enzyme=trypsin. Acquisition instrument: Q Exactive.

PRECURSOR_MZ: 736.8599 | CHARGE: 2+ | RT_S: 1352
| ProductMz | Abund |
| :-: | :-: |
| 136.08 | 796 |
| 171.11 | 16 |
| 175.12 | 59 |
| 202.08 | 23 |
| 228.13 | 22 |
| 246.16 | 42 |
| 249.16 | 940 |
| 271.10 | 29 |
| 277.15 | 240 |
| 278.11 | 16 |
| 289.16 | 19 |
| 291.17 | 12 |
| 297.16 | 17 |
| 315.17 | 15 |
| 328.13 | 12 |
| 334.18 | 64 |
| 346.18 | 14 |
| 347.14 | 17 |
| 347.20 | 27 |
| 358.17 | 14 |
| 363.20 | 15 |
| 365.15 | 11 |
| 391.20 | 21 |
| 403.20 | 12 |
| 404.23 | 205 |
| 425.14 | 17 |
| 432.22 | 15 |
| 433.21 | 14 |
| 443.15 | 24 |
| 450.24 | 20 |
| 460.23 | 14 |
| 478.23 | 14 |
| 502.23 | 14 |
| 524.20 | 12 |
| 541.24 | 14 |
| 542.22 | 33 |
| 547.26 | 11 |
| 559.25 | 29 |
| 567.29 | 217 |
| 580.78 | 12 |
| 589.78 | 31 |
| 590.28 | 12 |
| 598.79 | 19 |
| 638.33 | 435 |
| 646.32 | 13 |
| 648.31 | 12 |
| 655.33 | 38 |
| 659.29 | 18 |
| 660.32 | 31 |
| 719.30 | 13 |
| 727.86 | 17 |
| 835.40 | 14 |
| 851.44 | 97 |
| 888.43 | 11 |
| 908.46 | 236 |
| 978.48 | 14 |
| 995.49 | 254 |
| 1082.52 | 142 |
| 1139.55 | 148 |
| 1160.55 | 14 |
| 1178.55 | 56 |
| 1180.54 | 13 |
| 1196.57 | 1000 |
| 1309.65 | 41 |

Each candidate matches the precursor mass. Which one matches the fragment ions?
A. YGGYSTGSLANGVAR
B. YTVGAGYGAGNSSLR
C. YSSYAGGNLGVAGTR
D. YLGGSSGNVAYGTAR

Pick D, YLGGSSGNVAYGTAR. Per candidate, the matched b and y ions number 5 for A, 3 for B, 4 for C and 20 for D.

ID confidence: 99%
Interpreted peaks: 136.08 = imm. Y, 171.11 = internal LG, 175.12 = y1, 202.08 = internal GGS, 228.13 = internal LGG, 246.16 = y2, 249.16 = a2, 277.15 = b2, 315.17 = internal LGGS, 334.18 = b3, 347.20 = y3, 358.17 = internal SGNV, 363.20 = a4, 391.20 = b4, 404.23 = y4, 450.24 = a5, 478.23 = b5, 547.26 = b6-H2O, 567.29 = y5, 589.78 = y13-H2O²⁺, 590.28 = y13-NH3²⁺, 598.79 = y13²⁺, 638.33 = y6, 646.32 = y14-H2O²⁺, 655.33 = y14²⁺, 719.30 = b8-NH3, 727.86 = prec-H2O²⁺, 835.40 = b9, 851.44 = y8, 888.43 = b10-H2O, 908.46 = y9, 995.49 = y10, 1082.52 = y11, 1139.55 = y12, 1178.55 = y13-H2O, 1196.57 = y13, 1309.65 = y14